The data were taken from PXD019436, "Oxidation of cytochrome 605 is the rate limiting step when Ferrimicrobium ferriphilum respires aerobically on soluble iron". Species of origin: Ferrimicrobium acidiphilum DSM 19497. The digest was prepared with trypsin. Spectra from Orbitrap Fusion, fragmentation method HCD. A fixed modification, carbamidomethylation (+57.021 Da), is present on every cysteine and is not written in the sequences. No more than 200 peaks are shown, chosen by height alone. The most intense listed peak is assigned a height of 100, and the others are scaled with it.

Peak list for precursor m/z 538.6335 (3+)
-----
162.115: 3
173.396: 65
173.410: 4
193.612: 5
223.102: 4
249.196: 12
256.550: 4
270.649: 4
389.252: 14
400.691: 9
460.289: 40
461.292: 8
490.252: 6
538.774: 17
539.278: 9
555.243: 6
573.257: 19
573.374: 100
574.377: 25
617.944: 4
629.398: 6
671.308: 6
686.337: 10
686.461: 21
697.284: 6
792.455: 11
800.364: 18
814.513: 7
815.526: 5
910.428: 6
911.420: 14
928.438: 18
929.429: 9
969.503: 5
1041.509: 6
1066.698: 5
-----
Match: ITQDDLNQILATIR (0.99)
Chemical formula: C69H120N20O24
Monoisotopic mass: 1612.8784 Da
Error: +0.1 ppm
Intensity explained: 58%
Bond coverage: 7 of 13
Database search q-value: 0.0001
Protein's organism: Ferrimicrobium acidiphilum
Order taken from the database: I1-D5, T12-R14
Assigned peaks: 573.374 -> y5 | 460.289 -> y4 | 574.377 -> y5 13C | 686.461 -> y6 | 573.257 -> b5 | 928.438 -> b8 | 389.252 -> y3 | 911.420 -> b8-NH3 | 686.337 -> b6 | 461.292 -> y4 13C | 814.513 -> y7 | 555.243 -> b5-H2O | 910.428 -> b8-H2O | 1041.509 -> b9